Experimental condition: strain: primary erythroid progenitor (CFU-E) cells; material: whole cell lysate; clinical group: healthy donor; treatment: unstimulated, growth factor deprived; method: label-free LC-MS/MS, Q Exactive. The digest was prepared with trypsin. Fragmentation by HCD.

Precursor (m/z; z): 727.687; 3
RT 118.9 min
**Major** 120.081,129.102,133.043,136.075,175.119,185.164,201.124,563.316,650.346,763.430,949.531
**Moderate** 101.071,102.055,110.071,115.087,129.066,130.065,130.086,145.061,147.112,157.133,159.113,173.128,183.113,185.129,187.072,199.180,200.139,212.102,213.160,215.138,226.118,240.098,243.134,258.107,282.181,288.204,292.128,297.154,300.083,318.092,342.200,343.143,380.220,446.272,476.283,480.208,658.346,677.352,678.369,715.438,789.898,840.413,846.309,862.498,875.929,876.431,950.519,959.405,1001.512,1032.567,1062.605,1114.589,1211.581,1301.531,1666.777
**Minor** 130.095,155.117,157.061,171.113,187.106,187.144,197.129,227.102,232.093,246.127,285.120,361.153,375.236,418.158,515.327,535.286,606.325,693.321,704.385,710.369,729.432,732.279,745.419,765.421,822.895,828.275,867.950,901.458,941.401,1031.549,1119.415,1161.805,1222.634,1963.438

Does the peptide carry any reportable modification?
Yes; carbamidomethylation on C11.

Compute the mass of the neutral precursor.
From (m/z − 1.00728) × 3 we get 2180.039 Da.

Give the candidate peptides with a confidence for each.
SGSADGEQNLC[Carbamidomethyl]LSVLSSTSLR
Confidence: almost certain

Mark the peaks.
y1+ 175.119; y2+ 288.204; y3+ 375.236; y4+ 476.283; y5+ 563.316; y6+ 650.346; y7+ 763.430; y8+ 862.498; y9+ 949.531; y10+ 1062.605; b2+ 145.061; b3+ 232.093; b5+ 418.158; b8+ 732.279; b10+ 959.405; y7-H2O+ 745.419; b4-H2O+ 285.120; b10-H2O+ 941.401; b13-H2O+ 1301.531; int. C[Carbamidomethyl]LS-H2O 343.143; int. C[Carbamidomethyl]LS 361.153; immonium Q 101.071; immonium E 102.055; immonium C(cam) 133.043

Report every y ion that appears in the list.
y1, y2, y3, y4, y5, y6, y7, y8, y9 and y10.